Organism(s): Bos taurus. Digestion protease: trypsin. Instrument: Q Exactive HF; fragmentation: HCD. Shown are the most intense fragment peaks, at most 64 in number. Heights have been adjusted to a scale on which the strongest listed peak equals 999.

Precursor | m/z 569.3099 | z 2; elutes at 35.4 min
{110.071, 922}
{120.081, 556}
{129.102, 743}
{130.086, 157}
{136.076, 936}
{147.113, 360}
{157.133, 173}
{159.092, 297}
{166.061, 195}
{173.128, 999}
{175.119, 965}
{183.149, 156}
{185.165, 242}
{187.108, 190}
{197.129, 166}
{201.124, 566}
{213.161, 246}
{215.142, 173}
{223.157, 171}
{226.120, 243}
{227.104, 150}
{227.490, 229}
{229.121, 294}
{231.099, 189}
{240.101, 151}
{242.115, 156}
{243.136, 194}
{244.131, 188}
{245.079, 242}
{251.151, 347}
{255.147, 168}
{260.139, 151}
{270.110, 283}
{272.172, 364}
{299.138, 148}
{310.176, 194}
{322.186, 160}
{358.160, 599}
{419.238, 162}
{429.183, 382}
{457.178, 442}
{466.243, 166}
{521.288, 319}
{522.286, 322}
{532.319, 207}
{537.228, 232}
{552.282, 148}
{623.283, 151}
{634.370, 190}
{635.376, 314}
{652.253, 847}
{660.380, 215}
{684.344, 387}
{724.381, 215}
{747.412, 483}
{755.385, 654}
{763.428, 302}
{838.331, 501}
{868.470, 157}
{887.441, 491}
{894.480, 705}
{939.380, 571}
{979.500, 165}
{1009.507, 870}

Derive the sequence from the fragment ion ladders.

The uncharged mass of the precursor at m/z 569.3099 (2+) is 1136.605 Da.

The y ladder begins at 19.018 (water plus a proton) and is read from the C-terminus:
y1 175.119: +156.101 = R
y2 272.172: +97.053 = P
y3 419.238: +147.066 = F
y4 532.319: +113.081 = L/I
y5 660.380: +128.061 = Q
y6 747.412: +87.032 = S
y7 894.480: +147.068 = F
y8 1009.507: +115.027 = D
Remainder from the last y ion to MH+: 128.11 = K

matched_peptide = KDFSQLFPR; calculated_mass = 1136.598 Da. Caveat: nothing in these steps tells L from I.

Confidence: very high
Assignments:
* 175.119 = y1 +R
* 272.172 = y2 +P
* 419.238 = y3 +F
* 532.319 = y4 +L
* 660.380 = y5 +Q
* 747.412 = y6 +S
* 894.480 = y7 +F
* 1009.507 = y8 +D
* 244.131 = b2 +KD
* 255.147 = y2-NH3
* 226.120 = b2-H2O
* 227.104 = b2-NH3
* 120.081 = Imm-F